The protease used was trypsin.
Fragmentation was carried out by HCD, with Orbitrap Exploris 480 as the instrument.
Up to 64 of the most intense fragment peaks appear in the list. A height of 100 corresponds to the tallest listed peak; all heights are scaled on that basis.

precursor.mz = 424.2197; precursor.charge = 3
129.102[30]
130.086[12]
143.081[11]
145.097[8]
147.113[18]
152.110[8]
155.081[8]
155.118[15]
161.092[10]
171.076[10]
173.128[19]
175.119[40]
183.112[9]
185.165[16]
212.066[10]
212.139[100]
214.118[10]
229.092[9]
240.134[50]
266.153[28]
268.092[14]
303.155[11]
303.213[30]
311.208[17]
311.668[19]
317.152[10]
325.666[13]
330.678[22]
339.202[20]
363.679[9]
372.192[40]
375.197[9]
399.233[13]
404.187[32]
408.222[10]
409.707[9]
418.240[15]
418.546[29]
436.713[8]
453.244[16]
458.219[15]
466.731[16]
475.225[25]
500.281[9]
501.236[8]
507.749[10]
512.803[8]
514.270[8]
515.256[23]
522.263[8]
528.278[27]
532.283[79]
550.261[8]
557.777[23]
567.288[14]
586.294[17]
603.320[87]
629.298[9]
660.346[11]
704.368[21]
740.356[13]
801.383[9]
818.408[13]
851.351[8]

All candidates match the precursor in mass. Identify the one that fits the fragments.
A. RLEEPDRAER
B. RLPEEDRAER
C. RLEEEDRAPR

Answer: A, RLEEPDRAER. Totals of matched b and y ions: 10 for A, 6 for B and 7 for C.

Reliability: high
Fragment matches:
- y1, 175.119
- y4(2+), 266.153
- y6-NH3(2+), 363.679
- y6(2+), 372.192
- y3, 375.197
- b3, 399.233
- p-NH3(3+), 418.546
- y7(2+), 436.713
- a4, 500.281
- y8(2+), 501.236
- y4-NH3, 514.270
- b4, 528.278
- y9(2+), 557.777
- y5-NH3, 629.298
- b6, 740.356